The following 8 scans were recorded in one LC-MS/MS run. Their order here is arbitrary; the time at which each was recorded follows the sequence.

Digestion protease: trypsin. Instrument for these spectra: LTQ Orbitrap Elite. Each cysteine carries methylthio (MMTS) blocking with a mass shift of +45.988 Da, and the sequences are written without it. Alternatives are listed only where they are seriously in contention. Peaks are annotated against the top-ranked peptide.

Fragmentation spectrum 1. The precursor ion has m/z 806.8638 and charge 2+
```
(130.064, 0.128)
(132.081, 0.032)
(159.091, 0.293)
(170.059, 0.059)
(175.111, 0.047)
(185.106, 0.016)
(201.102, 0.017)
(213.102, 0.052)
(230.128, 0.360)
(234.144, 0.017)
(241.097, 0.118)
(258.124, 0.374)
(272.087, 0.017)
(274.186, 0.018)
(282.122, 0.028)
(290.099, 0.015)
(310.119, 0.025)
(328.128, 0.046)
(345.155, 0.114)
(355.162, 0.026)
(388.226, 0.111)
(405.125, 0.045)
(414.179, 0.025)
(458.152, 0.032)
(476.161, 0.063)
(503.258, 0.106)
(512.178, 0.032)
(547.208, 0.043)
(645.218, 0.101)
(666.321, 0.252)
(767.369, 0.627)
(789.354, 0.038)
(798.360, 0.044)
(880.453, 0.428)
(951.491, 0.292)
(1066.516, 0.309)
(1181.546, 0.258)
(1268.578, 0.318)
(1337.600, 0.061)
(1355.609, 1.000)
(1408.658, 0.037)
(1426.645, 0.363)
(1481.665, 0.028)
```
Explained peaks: 274.186: y2 | 388.226: y3 | 503.258: y4 | 666.321: y5 | 767.369: y6 | 880.453: y7 | 951.491: y8 | 1066.516: y9 | 1181.546: y10 | 1268.578: y11 | 1355.609: y12 | 1426.645: y13 | 258.124: b2 | 345.155: b3 | 1337.600: y12-H2O | 414.179: b4-H2O | 230.128: a2 | 798.360: precursor-NH3^2 | 272.087: int SSD-H2O | 290.099: int SSD | 405.125: int SSDD | 159.091: imm W
Interpretation: WASSDDALTYDNVR 99%
tR = 69.7 min

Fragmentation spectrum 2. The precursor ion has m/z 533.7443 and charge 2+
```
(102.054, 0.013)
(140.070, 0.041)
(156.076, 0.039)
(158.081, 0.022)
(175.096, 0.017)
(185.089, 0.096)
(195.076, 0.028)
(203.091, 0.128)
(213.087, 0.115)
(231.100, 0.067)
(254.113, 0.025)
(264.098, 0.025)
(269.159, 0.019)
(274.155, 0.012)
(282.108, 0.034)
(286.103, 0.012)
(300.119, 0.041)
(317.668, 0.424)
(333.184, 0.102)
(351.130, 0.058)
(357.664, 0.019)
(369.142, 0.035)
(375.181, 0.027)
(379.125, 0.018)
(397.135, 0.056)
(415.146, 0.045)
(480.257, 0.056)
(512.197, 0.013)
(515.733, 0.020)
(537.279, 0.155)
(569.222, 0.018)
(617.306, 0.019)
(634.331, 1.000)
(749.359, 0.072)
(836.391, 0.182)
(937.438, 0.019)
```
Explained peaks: 333.184: y3 | 480.257: y4 | 537.279: y5 | 634.331: y6 | 317.668: y6^2 | 749.359: y7 | 375.181: y7^2 | 836.391: y8 | 937.438: y9 | 231.100: b2 | 617.306: y6-NH3 | 213.087: b2-H2O | 300.119: b3-H2O | 415.146: b4-H2O | 512.197: b5-H2O | 569.222: b6-H2O | 102.054: a1
Interpretation: ETSDPGFTGR 99%
tR = 38.1 min

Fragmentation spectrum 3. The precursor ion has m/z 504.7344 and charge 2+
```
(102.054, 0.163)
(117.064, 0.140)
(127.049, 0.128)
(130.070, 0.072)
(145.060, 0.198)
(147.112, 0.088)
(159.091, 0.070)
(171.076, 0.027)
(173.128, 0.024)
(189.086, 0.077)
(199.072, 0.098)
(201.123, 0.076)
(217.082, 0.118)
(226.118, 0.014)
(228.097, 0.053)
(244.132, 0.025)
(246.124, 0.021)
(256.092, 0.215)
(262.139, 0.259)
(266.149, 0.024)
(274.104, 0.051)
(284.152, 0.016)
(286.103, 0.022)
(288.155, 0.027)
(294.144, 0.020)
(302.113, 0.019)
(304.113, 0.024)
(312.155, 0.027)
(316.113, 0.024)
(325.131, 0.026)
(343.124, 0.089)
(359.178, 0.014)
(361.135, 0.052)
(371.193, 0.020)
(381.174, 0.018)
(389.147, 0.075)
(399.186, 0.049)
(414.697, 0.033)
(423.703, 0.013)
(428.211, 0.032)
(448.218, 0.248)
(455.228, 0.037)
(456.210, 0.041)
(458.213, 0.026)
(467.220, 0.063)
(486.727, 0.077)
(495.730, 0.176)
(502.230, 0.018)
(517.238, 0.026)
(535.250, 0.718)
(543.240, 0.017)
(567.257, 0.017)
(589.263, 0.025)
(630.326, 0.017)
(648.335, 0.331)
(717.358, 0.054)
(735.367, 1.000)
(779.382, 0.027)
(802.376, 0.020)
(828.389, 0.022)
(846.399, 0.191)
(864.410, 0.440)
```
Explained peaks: 147.112: y1 | 262.139: y2 | 448.218: y3 | 535.250: y4 | 648.335: y5 | 735.367: y6 | 864.410: y7 | 145.060: b2 | 274.104: b3 | 361.135: b4 | 244.132: y2-H2O | 517.238: y4-H2O | 630.326: y5-H2O | 717.358: y6-H2O | 359.178: y6-H2O^2 | 846.399: y7-H2O | 423.703: y7-H2O^2 | 467.220: y8-H2O^2 | 127.049: b2-H2O | 256.092: b3-H2O | 343.124: b4-H2O | 456.210: b5-H2O | 543.240: b6-H2O | 117.064: a2 | 495.730: precursor-H2O^2 | 173.128: int SL-CO | 189.086: int SE-CO | 199.072: int SE-H2O | 201.123: int SL | 217.082: int SE | 286.103: int SES-H2O | 288.155: int SLS | 302.113: int WD | 304.113: int SES | 389.147: int SWD | 502.230: int LSWD | 102.054: imm E | 159.091: imm W
Interpretation: GSESLSWDK 99%
tR = 52.5 min

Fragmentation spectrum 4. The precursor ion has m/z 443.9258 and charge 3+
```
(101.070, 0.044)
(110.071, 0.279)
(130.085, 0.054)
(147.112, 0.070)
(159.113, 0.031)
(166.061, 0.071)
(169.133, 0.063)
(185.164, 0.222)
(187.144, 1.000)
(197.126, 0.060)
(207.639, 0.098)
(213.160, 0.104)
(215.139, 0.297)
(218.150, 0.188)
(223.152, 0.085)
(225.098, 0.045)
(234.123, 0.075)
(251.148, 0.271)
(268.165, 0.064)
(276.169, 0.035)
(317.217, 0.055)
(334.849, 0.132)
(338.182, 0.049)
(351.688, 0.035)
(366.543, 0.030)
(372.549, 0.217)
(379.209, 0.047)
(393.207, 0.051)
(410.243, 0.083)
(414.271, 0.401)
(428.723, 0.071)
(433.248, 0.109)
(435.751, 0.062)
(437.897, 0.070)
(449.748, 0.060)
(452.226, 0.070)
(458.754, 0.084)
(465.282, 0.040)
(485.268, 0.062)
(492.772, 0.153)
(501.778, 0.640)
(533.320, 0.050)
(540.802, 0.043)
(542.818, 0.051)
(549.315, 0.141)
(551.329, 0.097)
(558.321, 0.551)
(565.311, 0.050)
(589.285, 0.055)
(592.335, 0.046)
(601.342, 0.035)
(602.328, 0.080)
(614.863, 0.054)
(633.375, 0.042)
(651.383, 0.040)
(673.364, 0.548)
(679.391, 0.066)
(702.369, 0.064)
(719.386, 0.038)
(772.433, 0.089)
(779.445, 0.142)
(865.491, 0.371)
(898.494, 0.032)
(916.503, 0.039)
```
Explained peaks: 147.112: y1 | 317.217: y3 | 159.113: y3^2 | 414.271: y4 | 207.639: y4^2 | 551.329: y5 | 276.169: y5^2 | 679.391: y6 | 865.491: y8 | 433.248: y8^2 | 501.778: y9^2 | 558.321: y10^2 | 372.549: y10^3 | 614.863: y11^2 | 410.243: y11^3 | 215.139: b2 | 465.282: b4 | 651.383: b6 | 779.445: b7 | 916.503: b8 | 458.754: b8^2 | 592.335: b11^2 | 130.085: y1-NH3 | 492.772: y9-H2O^2 | 549.315: y10-H2O^2 | 197.126: b2-H2O | 633.375: b6-H2O | 898.494: b8-H2O | 449.748: b8-H2O^2 | 187.144: a2 | 225.098: int HS | 251.148: int LH | 268.165: int PAV | 338.182: int LHS | 452.226: int HSVQ | 101.070: imm Q | 110.071: imm H
Interpretation: TILHSVQHPAVK 98%
tR = 39.2 min

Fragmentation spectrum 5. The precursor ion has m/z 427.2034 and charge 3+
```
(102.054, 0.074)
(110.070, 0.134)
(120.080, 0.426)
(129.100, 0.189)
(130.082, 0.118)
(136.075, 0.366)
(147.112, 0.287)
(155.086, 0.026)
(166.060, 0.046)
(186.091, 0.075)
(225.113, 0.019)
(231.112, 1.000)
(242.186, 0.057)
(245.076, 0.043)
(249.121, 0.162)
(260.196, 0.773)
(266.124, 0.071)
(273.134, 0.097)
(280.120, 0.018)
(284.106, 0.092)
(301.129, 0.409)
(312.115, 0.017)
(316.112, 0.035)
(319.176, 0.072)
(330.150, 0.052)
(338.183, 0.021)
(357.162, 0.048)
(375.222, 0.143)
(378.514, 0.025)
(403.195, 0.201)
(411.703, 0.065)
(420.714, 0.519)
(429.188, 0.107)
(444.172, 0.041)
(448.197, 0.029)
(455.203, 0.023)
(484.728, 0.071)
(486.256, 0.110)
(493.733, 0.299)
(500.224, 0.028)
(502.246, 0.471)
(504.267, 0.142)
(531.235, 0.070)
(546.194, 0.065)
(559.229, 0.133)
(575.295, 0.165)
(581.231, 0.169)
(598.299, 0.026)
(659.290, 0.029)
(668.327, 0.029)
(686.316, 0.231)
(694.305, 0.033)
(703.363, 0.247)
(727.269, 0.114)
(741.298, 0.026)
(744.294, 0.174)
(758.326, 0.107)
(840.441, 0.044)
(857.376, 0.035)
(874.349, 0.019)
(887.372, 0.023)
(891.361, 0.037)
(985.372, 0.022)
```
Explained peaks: 147.112: y1 | 260.196: y2 | 375.222: y3 | 504.267: y4 | 575.295: y5 | 703.363: y6 | 420.714: y7^2 | 502.246: y8^2 | 129.100: y1-H2O | 242.186: y2-H2O | 486.256: y4-H2O | 411.703: y7-H2O^2 | 493.733: y8-NH3^2 | 559.229: b4-H2O | 280.120: b4-H2O^2 | 758.326: b6-H2O | 887.372: b7-H2O | 102.054: a1 | 249.121: a2 | 245.076: int ED | 266.124: int HQ | 273.134: int YH-CO | 301.129: int YH | 316.112: int AED | 429.188: int YHQ | 444.172: int QAED | 448.197: int FYH | 500.224: int YHQA | 110.070: imm H | 120.080: imm F | 136.075: imm Y
Interpretation: EFYHQAEDLK 99%
tR = 48.9 min

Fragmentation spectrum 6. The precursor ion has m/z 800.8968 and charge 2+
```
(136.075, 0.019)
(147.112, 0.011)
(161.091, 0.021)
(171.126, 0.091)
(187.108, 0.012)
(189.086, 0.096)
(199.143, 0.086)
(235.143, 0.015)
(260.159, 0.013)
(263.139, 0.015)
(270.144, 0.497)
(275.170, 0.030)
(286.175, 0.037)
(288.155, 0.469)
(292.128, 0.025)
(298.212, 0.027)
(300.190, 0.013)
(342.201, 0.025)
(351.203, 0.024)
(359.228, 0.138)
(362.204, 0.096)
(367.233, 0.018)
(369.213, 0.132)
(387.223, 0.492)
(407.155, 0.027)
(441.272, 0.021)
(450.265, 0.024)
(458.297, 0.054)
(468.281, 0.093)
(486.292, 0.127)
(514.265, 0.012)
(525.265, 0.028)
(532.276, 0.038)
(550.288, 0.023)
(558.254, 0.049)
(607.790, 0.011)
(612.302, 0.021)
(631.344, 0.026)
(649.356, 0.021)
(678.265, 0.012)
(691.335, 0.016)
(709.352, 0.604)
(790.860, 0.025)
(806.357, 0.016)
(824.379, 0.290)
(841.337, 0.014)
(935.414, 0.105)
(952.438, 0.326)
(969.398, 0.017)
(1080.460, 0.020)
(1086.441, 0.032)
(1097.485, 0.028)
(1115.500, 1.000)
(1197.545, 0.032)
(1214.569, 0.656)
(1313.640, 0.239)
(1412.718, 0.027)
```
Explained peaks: 147.112: y1 | 275.170: y3 | 362.204: y4 | 525.265: y5 | 612.302: y6 | 709.352: y7 | 824.379: y8 | 952.438: y9 | 1115.500: y10 | 558.254: y10^2 | 1214.569: y11 | 607.790: y11^2 | 1313.640: y12 | 1412.718: y13 | 189.086: b2 | 288.155: b3 | 387.223: b4 | 486.292: b5 | 649.356: b6 | 691.335: y7-H2O | 935.414: y9-NH3 | 1097.485: y10-H2O | 1197.545: y11-NH3 | 270.144: b3-H2O | 369.213: b4-H2O | 468.281: b5-H2O | 631.344: b6-H2O | 161.091: a2 | 260.159: a3 | 359.228: a4 | 458.297: a5 | 187.108: int SV | 199.143: int VV | 235.143: int VY-CO | 263.139: int VY | 286.175: int SVV | 292.128: int YQ | 298.212: int VVV | 407.155: int YQD | 136.075: imm Y
Interpretation: TSVVVYQDPSYSGAK 99%
tR = 56.0 min

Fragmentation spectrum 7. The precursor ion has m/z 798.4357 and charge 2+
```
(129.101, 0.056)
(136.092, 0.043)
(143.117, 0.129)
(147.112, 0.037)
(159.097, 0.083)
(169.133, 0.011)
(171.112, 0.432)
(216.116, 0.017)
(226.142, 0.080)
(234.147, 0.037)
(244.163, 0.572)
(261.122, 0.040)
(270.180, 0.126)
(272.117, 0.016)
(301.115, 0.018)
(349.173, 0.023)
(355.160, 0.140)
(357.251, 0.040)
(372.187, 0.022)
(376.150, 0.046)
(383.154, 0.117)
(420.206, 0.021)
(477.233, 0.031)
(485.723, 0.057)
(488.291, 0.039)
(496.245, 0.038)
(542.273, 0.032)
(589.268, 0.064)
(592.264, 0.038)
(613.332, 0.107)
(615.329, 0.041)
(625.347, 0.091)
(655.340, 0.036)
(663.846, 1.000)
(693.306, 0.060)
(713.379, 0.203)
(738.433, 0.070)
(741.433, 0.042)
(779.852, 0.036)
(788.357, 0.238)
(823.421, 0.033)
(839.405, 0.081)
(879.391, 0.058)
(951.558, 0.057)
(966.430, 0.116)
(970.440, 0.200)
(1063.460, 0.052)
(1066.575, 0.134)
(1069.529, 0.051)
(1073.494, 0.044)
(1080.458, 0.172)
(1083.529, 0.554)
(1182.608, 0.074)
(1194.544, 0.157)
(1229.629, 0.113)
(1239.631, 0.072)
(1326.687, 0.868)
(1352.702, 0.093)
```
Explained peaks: 147.112: y1 | 244.163: y2 | 357.251: y3 | 488.291: y4 | 625.347: y5 | 738.433: y6 | 951.558: y8 | 1066.575: y9 | 1229.629: y10 | 615.329: y10^2 | 1326.687: y11 | 663.846: y11^2 | 713.379: y12^2 | 171.112: b2 | 270.180: b3 | 1239.631: b11 | 1352.702: b12 | 129.101: y1-H2O | 655.340: y11-NH3^2 | 143.117: a2 | 261.122: int PY | 376.150: int PYD
Interpretation: AVVPYDNVLHMIPK 99%
tR = 101.8 min

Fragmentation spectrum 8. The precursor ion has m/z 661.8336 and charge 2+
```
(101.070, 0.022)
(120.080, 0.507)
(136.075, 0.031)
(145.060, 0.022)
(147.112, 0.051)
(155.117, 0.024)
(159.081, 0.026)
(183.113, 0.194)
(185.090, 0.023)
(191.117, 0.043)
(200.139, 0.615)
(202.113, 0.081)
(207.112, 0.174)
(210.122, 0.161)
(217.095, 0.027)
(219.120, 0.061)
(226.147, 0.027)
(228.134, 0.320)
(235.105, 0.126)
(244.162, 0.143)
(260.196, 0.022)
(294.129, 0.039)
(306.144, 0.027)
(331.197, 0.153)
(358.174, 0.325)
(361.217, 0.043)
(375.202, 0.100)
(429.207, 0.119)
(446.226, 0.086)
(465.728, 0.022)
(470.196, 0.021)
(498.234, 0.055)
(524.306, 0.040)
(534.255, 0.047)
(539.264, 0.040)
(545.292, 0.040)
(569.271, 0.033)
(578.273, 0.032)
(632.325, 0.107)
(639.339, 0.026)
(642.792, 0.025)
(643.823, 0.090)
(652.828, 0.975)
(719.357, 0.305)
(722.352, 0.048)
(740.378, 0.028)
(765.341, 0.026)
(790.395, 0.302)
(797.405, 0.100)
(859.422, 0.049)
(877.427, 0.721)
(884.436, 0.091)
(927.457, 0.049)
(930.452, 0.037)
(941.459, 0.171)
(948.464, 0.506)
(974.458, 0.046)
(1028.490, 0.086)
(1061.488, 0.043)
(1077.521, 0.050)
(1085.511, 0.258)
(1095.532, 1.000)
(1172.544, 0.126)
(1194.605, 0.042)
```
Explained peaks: 147.112: y1 | 331.197: y3 | 446.226: y4 | 545.292: y5 | 632.325: y6 | 719.357: y7 | 790.395: y8 | 948.464: y10 | 1095.532: y11 | 1194.605: y12 | 228.134: b2 | 375.202: b3 | 930.452: y10-H2O | 465.728: y10-H2O^2 | 1077.521: y11-H2O | 539.264: y11-H2O^2 | 210.122: b2-H2O | 358.174: b3-NH3 | 859.422: b9-H2O | 974.458: b10-H2O | 1061.488: b11-H2O | 101.070: a1 | 200.139: a2 | 652.828: precursor-H2O^2 | 306.144: int FAS | 120.080: imm F
Interpretation: QVFASASSVDSPK 99%
tR = 51.1 min